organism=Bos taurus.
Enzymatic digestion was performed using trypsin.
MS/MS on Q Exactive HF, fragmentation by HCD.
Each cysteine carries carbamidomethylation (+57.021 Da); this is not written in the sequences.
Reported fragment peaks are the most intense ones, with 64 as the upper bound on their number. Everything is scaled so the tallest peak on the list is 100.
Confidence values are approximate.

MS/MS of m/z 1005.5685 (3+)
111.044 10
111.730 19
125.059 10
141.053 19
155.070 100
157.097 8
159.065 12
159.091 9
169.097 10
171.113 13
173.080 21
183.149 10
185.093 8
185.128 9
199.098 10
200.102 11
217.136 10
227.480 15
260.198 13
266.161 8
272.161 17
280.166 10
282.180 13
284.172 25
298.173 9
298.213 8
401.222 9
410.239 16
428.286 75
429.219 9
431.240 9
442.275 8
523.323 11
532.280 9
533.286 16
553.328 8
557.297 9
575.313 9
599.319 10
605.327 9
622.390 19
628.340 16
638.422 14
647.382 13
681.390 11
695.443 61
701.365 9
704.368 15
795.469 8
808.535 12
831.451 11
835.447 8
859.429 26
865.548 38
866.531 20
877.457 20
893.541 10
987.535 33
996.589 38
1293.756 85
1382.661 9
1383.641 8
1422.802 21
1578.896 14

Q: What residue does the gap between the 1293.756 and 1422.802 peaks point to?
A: That is a gap of 129.046, so it matches glutamate (E) (residue mass 129.043).

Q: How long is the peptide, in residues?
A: Peptide length = 30 residues.

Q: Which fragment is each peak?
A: imm. W = 159.091 | b2 = 171.113 | y2 = 260.198 | b3 = 272.161 | int. PSI-H2O = 280.166 | int. PLA = 282.180 | int. PSI = 298.173 | int. PLAQ = 410.239 | y4 = 428.286 | int. PLAQI = 523.323 | b6 = 553.328 | int. PSIMGI = 599.319 | int. PLAQIV = 622.390 | y6 = 638.422 | y13^2 = 647.382 | b7 = 681.390 | y7 = 695.443 | y8 = 808.535 | y9 = 865.548 | b9 = 893.541 | y10 = 996.589 | y13 = 1293.756 | y14 = 1422.802 | y16 = 1578.896

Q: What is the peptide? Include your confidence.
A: {"GLTPLAQIVSWAQAGVEPSIMGIGPIPAIK": "confident, 99%"}

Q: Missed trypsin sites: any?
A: No, none.

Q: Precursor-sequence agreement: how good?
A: Using the theoretical m/z of 1005.5631, one obtains an error of +5.4 ppm.